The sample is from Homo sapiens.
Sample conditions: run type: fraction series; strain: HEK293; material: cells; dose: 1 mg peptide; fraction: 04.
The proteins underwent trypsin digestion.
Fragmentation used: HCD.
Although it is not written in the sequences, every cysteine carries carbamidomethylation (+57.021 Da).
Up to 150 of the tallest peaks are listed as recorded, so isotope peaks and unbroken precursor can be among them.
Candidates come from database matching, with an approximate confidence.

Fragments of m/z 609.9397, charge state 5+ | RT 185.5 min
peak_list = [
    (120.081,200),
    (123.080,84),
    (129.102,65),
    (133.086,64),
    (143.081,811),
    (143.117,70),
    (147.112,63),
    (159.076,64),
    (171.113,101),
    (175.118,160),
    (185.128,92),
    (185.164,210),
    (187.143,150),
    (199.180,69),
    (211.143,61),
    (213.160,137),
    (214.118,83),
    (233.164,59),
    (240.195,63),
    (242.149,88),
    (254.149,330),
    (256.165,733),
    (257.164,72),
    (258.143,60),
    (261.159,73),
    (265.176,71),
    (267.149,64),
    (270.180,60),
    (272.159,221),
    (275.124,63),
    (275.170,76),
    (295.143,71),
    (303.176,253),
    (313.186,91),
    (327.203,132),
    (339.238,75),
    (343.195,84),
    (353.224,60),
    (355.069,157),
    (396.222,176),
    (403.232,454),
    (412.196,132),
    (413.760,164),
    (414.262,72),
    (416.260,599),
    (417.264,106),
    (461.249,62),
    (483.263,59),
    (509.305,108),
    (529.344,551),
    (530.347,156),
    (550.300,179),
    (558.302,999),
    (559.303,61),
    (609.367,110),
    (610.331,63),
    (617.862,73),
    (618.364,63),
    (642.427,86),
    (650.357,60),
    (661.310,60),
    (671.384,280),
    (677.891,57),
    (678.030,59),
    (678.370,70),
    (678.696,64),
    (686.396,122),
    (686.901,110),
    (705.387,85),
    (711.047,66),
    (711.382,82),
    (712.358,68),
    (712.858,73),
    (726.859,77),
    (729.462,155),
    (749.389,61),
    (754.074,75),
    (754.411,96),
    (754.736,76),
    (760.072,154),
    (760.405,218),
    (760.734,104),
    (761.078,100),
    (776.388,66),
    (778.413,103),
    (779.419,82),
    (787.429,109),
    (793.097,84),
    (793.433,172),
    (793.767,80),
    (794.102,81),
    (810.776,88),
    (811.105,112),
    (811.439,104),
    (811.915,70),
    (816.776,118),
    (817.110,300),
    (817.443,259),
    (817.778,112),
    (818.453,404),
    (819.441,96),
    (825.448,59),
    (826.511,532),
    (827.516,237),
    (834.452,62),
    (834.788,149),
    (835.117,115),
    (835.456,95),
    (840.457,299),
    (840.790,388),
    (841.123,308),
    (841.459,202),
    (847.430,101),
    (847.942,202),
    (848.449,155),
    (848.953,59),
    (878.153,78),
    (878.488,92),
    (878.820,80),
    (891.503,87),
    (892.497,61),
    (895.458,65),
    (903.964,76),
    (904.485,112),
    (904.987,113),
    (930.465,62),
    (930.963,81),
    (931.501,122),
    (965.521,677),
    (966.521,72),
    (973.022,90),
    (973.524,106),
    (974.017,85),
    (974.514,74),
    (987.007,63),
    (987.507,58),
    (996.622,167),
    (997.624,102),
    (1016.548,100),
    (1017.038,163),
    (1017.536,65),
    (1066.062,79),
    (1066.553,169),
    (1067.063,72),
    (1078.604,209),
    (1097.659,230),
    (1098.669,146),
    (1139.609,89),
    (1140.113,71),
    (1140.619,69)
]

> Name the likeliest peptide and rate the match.
[+43.0058]-VLGTLAAVFVSHLHADHHTGLPSILLQR, probability 0.99

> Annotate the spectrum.
- 175.118: y(1)
- 303.176: y(2)
- 416.260: y(3)
- 529.344: y(4)
- 265.176: y(4)^2
- 642.427: y(5)
- 729.462: y(6)
- 826.511: y(7)
- 413.760: y(7)^2
- 996.622: y(9)
- 1097.659: y(10)
- 617.862: y(11)^2
- 686.396: y(12)^2
- 847.942: y(15)^2
- 904.485: y(16)^2
- 973.022: y(17)^2
- 1016.548: y(18)^2
- 678.030: y(18)^3
- 1066.062: y(19)^2
- 711.047: y(19)^3
- 1139.609: y(20)^2
- 760.072: y(20)^3
- 793.097: y(21)^3
- 816.776: y(22)^3
- 840.457: y(23)^3
- 878.153: y(24)^3
- 143.081: b(1)
- 256.165: b(2)
- 313.186: b(3)
- 677.891: y(12)-NH3^2
- 396.222: b(4)-H2O
- 509.305: b(5)-H2O
- 143.117: int LG-CO
- 159.076: int GT
- 171.113: int LG
- 185.128: int LA
- 211.143: int LP
- 242.149: int LQ
- 254.149: int LGT-H2O
- 272.159: int LGT
- 275.124: int HH
- 343.195: int GTLA
- 120.081: immonium F
- 414.262: y(7)^2 M+1
- 417.264: y(3) M+1
- 530.347: y(4) M+1
- 618.364: y(11)^2 M+1
- 678.370: y(18)^3 M+1
- 686.901: y(12)^2 M+1
- 711.382: y(19)^3 M+1
- 760.405: y(20)^3 M+1
- 760.734: y(20)^3 M+2
- 793.433: y(21)^3 M+1
- 793.767: y(21)^3 M+2
- 794.102: y(21)^3 M+3
- 817.110: y(22)^3 M+1
- 817.443: y(22)^3 M+2
- 817.778: y(22)^3 M+3
- 827.516: y(7) M+1
- 840.790: y(23)^3 M+1
- 841.123: y(23)^3 M+2
- 841.459: y(23)^3 M+3
- 848.449: y(15)^2 M+1
- 848.953: y(15)^2 M+2
- 878.488: y(24)^3 M+1
- 878.820: y(24)^3 M+2
- 904.987: y(16)^2 M+1
- 973.524: y(17)^2 M+1
- 997.624: y(9) M+1
- 1098.669: y(10) M+1
- 1140.113: y(20)^2 M+1
- 1140.619: y(20)^2 M+2

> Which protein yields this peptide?
Zinc phosphodiesterase ELAC protein 2 (ELAC2, Q9BQ52), residues 535 to 562.

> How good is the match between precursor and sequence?
By calculation the m/z is 609.9407, which means an error of -1.7 ppm.

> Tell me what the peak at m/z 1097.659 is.
Identity of m/z 1097.659: y(10) - the last 10 residues (TGLPSILLQR), charge 1+.